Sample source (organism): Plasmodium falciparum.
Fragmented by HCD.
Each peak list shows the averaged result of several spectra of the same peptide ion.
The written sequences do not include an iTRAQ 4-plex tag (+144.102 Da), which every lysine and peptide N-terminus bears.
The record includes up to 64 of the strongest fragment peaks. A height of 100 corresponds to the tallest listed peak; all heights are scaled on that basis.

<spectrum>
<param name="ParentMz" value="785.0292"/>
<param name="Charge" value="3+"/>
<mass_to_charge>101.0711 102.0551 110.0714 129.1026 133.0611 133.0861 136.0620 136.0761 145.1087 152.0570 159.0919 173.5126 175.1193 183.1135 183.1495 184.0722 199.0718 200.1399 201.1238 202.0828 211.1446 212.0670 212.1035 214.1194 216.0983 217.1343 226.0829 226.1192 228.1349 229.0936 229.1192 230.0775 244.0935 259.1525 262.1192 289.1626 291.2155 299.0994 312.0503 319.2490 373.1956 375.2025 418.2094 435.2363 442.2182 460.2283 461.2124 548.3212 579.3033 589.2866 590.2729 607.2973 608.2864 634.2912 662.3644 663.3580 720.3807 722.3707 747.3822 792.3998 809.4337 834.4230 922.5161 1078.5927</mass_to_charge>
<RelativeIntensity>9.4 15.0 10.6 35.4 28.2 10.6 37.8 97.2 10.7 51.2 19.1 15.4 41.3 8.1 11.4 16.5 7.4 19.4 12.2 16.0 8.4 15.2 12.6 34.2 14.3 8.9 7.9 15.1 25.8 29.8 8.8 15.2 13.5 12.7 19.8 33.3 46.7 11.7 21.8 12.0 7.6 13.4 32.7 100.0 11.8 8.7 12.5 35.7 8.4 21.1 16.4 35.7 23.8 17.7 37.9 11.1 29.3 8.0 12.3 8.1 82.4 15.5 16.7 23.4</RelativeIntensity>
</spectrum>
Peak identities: 175.1193 (y1), 435.2363 (y3), 548.3212 (y4), 662.3644 (y5), 809.4337 (y6), 922.5161 (y7), 259.1525 (b1), 373.1956 (b2), 460.2283 (b3), 607.2973 (b4), 720.3807 (b5), 834.4230 (b6), 418.2094 (y3-17), 792.3998 (y6-17), 442.2182 (b3-18), 589.2866 (b4-18), 590.2729 (b4-17), 579.3033 (a4), 183.1495 (int(LP-28)), 184.0722 (int(NS-18)), 200.1399 (int(LN-28)), 201.1238 (int(DI-28)), 202.0828 (int(NS)), 211.1446 (int(LP)), 228.1349 (int(LN)), 229.0936 (int(NN)), 229.1192 (int(DI)), 262.1192 (int(FN)), 375.2025 (int(FLN)), 136.0761 (immonium Y), 145.1087 (cleaved tag), 663.3580 (y5 isotope)
Candidate peptides:
  NNSFLNSNNS[Phospho]DIFNLPYR - uncertain, 55%
  NNSFLNS[Phospho]NNSDIFNLPYR - uncertain, 40%
These differ only in where the modification sits.